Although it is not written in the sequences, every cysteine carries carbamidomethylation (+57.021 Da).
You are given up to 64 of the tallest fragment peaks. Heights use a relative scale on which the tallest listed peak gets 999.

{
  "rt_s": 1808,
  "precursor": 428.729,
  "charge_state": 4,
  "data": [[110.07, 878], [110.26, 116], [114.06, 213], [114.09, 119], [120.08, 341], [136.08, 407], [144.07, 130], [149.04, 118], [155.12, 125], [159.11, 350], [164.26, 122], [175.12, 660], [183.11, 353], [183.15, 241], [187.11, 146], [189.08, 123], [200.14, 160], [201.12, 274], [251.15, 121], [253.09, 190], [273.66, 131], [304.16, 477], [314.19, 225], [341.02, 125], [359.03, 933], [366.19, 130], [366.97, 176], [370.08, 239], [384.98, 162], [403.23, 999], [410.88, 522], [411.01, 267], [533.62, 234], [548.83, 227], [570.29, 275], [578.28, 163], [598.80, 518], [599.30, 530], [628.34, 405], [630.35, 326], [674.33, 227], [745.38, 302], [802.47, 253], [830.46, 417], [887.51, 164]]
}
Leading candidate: [+42.0106]-AVRPQHVHDGGIVER, probability 0.99
Mods: acetylation on the N-terminus; Theoretical neutral mass: 1710.8914 Da; Intensity explained: 45%; Cleavages seen: 9 of 14; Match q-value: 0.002; Measured neutral mass: 1710.887 Da; Stretches of unproven order: V2-V7
Explained peaks: 175.12 -> y1+ | 304.16 -> y2+ | 403.23 -> y3+ | 630.35 -> y6+ | 745.38 -> y7+ | 533.62 -> y14+++ | 114.06 -> b1+ | 830.46 -> b7+ | 570.29 -> b10++ | 598.80 -> b11++ | 802.47 -> a7+ | 599.30 -> internal PQHVH | 110.07 -> imm H

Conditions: enzyme=trypsin. Spectra were recorded on Q Exactive using HCD fragmentation.